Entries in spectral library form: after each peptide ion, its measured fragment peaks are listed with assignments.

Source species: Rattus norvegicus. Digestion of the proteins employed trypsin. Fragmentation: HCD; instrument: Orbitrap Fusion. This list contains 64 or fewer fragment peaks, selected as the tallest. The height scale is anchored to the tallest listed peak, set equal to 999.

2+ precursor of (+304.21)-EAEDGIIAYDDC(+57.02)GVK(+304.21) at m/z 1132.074
<pre>
<peak mz="138.055" i="80"/>
<peak mz="173.150" i="77"/>
<peak mz="173.501" i="181"/>
<peak mz="175.119" i="36"/>
<peak mz="179.170" i="59"/>
<peak mz="204.087" i="70"/>
<peak mz="230.170" i="400"/>
<peak mz="232.177" i="64"/>
<peak mz="233.180" i="270"/>
<peak mz="305.214" i="411"/> "tag ion"
<peak mz="323.224" i="40"/>
<peak mz="376.287" i="44"/>
<peak mz="388.288" i="126"/>
<peak mz="392.246" i="39"/>
<peak mz="404.283" i="78"/>
<peak mz="406.262" i="159"/> "a1"
<peak mz="407.707" i="36"/>
<peak mz="413.239" i="81"/>
<peak mz="434.257" i="594"/> "b1"
<peak mz="451.320" i="999"/> "y1"
<peak mz="477.299" i="36"/> "a2"
<peak mz="505.294" i="188"/> "b2"
<peak mz="517.367" i="61"/>
<peak mz="538.352" i="80"/>
<peak mz="541.346" i="45"/>
<peak mz="550.388" i="122"/> "y2"
<peak mz="606.342" i="60"/> "a3"
<peak mz="607.410" i="170"/> "y3"
<peak mz="634.336" i="173"/> "b3"
<peak mz="651.364" i="44"/>
<peak mz="679.393" i="35"/>
<peak mz="694.373" i="37"/>
<peak mz="720.420" i="89"/>
<peak mz="731.462" i="72"/>
<peak mz="734.472" i="61"/>
<peak mz="736.415" i="46"/>
<peak mz="749.363" i="651"/> "b4"
<peak mz="758.442" i="45"/>
<peak mz="767.440" i="348"/> "y4"
<peak mz="806.384" i="502"/> "b5"
<peak mz="814.405" i="48"/>
<peak mz="831.524" i="67"/>
<peak mz="882.467" i="209"/> "y5"
<peak mz="891.474" i="272"/> "a6"
<peak mz="901.452" i="48"/> "b6-H2O"
<peak mz="919.468" i="526"/> "b6"
<peak mz="928.578" i="128"/>
<peak mz="997.492" i="154"/> "y6"
<peak mz="1003.434" i="33"/>
<peak mz="1032.554" i="224"/> "b7"
<peak mz="1103.589" i="153"/> "b8"
<peak mz="1123.575" i="48"/>
<peak mz="1160.554" i="81"/> "y7"
<peak mz="1161.560" i="109"/> "y7 isotope"
<peak mz="1231.593" i="126"/> "y8"
<peak mz="1232.597" i="200"/>
<peak mz="1266.656" i="40"/> "b9"
<peak mz="1267.654" i="45"/> "b9 isotope"
<peak mz="1344.677" i="58"/> "y9"
<peak mz="1345.681" i="134"/>
<peak mz="1381.684" i="52"/> "b10"
<peak mz="1497.707" i="61"/>
<peak mz="1515.787" i="150"/>
<peak mz="1813.823" i="37"/>
</pre>
Confidence: 99%

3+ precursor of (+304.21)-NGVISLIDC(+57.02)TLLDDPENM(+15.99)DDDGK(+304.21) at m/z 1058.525
<pre>
<peak mz="173.500" i="457"/>
<peak mz="175.119" i="134"/>
<peak mz="183.149" i="99"/>
<peak mz="187.144" i="93"/>
<peak mz="198.087" i="169"/>
<peak mz="199.108" i="107"/> "PE-CO internal"
<peak mz="199.181" i="104"/>
<peak mz="201.123" i="94"/> "IS internal"
<peak mz="227.103" i="234"/> "PE internal"
<peak mz="229.118" i="129"/> "ID internal"
<peak mz="230.170" i="368"/>
<peak mz="233.180" i="152"/>
<peak mz="286.103" i="128"/>
<peak mz="298.140" i="125"/>
<peak mz="305.215" i="504"/> "tag ion"
<peak mz="342.202" i="112"/> "LID internal"
<peak mz="344.719" i="133"/>
<peak mz="357.727" i="106"/>
<peak mz="359.102" i="119"/>
<peak mz="376.251" i="136"/>
<peak mz="379.230" i="508"/>
<peak mz="381.177" i="97"/>
<peak mz="388.236" i="266"/>
<peak mz="388.288" i="131"/>
<peak mz="390.304" i="125"/>
<peak mz="418.299" i="341"/>
<peak mz="419.257" i="251"/> "b1"
<peak mz="429.235" i="130"/> "SLID internal"
<peak mz="435.772" i="727"/>
<peak mz="440.283" i="115"/>
<peak mz="444.777" i="272"/>
<peak mz="451.320" i="477"/> "y1"
<peak mz="468.278" i="332"/>
<peak mz="476.279" i="312"/> "b2"
<peak mz="489.335" i="115"/>
<peak mz="501.319" i="364"/>
<peak mz="508.341" i="908"/> "y2"
<peak mz="533.326" i="525"/>
<peak mz="547.352" i="218"/> "a3"
<peak mz="560.372" i="114"/>
<peak mz="575.347" i="999"/> "b3"
<peak mz="617.394" i="302"/>
<peak mz="623.368" i="520"/> "y3"
<peak mz="630.290" i="134"/>
<peak mz="638.803" i="198"/>
<peak mz="688.431" i="796"/> "b4"
<peak mz="738.395" i="323"/> "y4"
<peak mz="750.425" i="168"/>
<peak mz="757.452" i="564"/> "b5-H2O"
<peak mz="775.463" i="617"/> "b5"
<peak mz="784.431" i="151"/>
<peak mz="785.434" i="157"/>
<peak mz="818.384" i="95"/>
<peak mz="853.421" i="200"/> "y5"
<peak mz="870.536" i="206"/> "b6-H2O"
<peak mz="875.442" i="202"/>
<peak mz="888.547" i="667"/> "b6"
<peak mz="1001.631" i="273"/> "b7"
<peak mz="1050.506" i="101"/> "y7-CH4SO"
<peak mz="1116.657" i="232"/> "b8"
<peak mz="1265.647" i="103"/>
<peak mz="1267.652" i="107"/>
<peak mz="1276.595" i="271"/> "y9-CH4SO"
<peak mz="1584.919" i="394"/>
</pre>
Confidence: 99%

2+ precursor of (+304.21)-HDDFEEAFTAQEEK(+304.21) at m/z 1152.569
<pre>
<peak mz="141.102" i="71"/>
<peak mz="169.097" i="191"/>
<peak mz="173.498" i="833"/>
<peak mz="173.503" i="209"/>
<peak mz="179.170" i="82"/>
<peak mz="226.119" i="239"/>
<peak mz="230.170" i="424"/>
<peak mz="232.177" i="165"/>
<peak mz="233.181" i="275"/>
<peak mz="240.134" i="294"/>
<peak mz="297.156" i="123"/>
<peak mz="305.214" i="743"/> "tag ion"
<peak mz="319.194" i="83"/>
<peak mz="323.225" i="201"/>
<peak mz="337.151" i="134"/>
<peak mz="337.187" i="124"/>
<peak mz="348.257" i="279"/>
<peak mz="356.719" i="108"/>
<peak mz="369.177" i="151"/>
<peak mz="376.252" i="948"/>
<peak mz="392.238" i="95"/>
<peak mz="408.225" i="117"/>
<peak mz="414.279" i="294"/> "a1"
<peak mz="426.198" i="111"/>
<peak mz="440.763" i="71"/>
<peak mz="442.273" i="506"/> "b1"
<peak mz="451.320" i="999"/> "y1"
<peak mz="516.294" i="100"/>
<peak mz="516.347" i="132"/>
<peak mz="539.244" i="102"/>
<peak mz="544.341" i="465"/>
<peak mz="550.389" i="142"/>
<peak mz="557.300" i="447"/> "b2"
<peak mz="575.264" i="75"/>
<peak mz="580.363" i="367"/> "y2"
<peak mz="621.337" i="113"/>
<peak mz="621.425" i="147"/>
<peak mz="643.891" i="177"/>
<peak mz="672.327" i="745"/> "b3"
<peak mz="675.889" i="129"/>
<peak mz="709.405" i="136"/> "y3"
<peak mz="712.432" i="119"/>
<peak mz="734.419" i="146"/>
<peak mz="783.468" i="353"/>
<peak mz="791.398" i="102"/> "a4"
<peak mz="819.396" i="129"/> "b4"
<peak mz="837.463" i="236"/> "y4"
<peak mz="908.501" i="139"/> "y5"
<peak mz="909.503" i="139"/> "y5 isotope"
<peak mz="916.449" i="225"/>
<peak mz="920.442" i="115"/> "a5"
<peak mz="948.439" i="174"/> "b5"
<peak mz="1009.547" i="143"/> "y6"
<peak mz="1022.591" i="87"/>
<peak mz="1077.480" i="290"/> "b6"
<peak mz="1129.641" i="77"/>
<peak mz="1144.560" i="76"/>
<peak mz="1148.518" i="176"/> "b7"
<peak mz="1156.615" i="97"/> "y7"
<peak mz="1268.593" i="77"/>
<peak mz="1297.591" i="74"/>
<peak mz="1353.613" i="86"/>
<peak mz="1397.634" i="72"/>
<peak mz="1862.859" i="74"/> "y13"
</pre>
Confidence: 99%